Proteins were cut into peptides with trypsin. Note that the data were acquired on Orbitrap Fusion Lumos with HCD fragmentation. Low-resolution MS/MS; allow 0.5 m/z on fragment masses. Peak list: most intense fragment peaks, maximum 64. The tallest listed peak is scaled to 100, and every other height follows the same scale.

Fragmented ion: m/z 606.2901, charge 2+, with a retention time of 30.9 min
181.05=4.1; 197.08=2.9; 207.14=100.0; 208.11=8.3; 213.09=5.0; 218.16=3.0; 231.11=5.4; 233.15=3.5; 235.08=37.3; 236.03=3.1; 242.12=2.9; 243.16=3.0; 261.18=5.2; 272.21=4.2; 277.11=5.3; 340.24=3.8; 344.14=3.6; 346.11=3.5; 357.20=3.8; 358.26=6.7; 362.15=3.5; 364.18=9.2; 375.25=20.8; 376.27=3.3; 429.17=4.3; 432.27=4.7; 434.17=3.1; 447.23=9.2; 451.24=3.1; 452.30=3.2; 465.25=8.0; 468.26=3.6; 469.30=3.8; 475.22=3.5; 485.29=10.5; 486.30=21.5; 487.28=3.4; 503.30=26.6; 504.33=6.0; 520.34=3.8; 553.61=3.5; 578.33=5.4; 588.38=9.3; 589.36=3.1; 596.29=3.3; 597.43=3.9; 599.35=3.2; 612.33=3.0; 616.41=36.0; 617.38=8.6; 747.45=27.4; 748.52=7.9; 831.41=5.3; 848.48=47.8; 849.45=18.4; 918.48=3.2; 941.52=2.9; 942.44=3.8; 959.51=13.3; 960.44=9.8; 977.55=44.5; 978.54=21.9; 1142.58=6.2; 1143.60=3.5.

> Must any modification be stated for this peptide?
None to report.

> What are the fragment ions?
a2+ = 207.14, y7+ = 848.48, y8+ = 977.55, b2+ = 235.08, y5+ = 616.41, y6+ = 747.45, y4+ = 503.30, y8+ 13C = 978.54, y4-NH3+ = 486.30, y3+ = 375.25, y7+ 13C = 849.45, y8-H2O+ = 959.51, y4-H2O+ = 485.29, y8-H2O+ 13C = 960.44, b3+ = 364.18, b4-H2O+ = 447.23, y5+ 13C = 617.38, b4+ = 465.25, y6+ 13C = 748.52, y3-NH3+ = 358.26, y4+ 13C = 504.33, b5-H2O+ = 578.33, y7-NH3+ = 831.41, y2+ = 261.18, precursor-H2O++ = 597.43, y3-H2O+ = 357.20, b3-H2O+ = 346.11, y4-NH3+ 13C = 487.28, b5+ = 596.29, y3+ 13C = 376.27, y5-NH3+ = 599.35, y2-H2O+ = 243.16

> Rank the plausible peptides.
SFETMIQNNK, near certain

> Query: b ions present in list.
b2, b3, b4 and b5.

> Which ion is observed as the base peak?
It is a2+ at m/z 207.14: the first 2 residues (SF), charge 1+, minus CO.

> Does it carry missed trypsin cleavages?
None were missed.